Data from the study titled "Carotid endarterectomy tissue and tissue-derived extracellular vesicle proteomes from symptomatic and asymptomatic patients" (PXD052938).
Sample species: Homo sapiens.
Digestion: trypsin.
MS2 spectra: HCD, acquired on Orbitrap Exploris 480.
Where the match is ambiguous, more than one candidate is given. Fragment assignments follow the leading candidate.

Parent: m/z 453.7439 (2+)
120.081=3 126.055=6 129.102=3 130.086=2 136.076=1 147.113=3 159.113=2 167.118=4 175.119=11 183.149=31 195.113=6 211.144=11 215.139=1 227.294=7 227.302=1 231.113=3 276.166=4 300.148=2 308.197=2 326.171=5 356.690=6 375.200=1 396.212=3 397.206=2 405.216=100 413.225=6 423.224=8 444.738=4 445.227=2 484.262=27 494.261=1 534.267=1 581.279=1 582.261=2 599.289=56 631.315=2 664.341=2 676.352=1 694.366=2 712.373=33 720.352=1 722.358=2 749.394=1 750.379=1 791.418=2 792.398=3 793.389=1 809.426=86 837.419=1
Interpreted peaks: a2 (167.118); y1 (175.119); int. PI-28 (183.149); b2 (195.113); int. PI (211.144); y2 (276.166); y5^2 (300.148); b3 (308.197); int. PID (326.171); y6^2 (356.690); y7-18^2 (396.212); int. PIDA (397.206); y7^2 (405.216); y3 (413.225); b4 (423.224); parent-18^2 (444.738); parent-17^2 (445.227); y4 (484.262); b5 (494.261); int. PIDAH (534.267); y5-18 (581.279); y5-17 (582.261); y5 (599.289); b6 (631.315); y6-18 (694.366); y6 (712.373); y7-18 (791.418); y7-17 (792.398); y7 (809.426)
Shortlist: {"PPIDAHTR": "confident"}
Formula: C39H63N13O12
Intensity explained: 91%
Bonds covered: 7 of 7
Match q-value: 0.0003
From protein: Transforming growth factor-beta-induced protein ig-h3 (TGFBI, Q15582)
Location: 425-432
Precursor neutral mass: 905.473 Da
Termini: one end was not made by the enzyme
Stretches of unproven order: none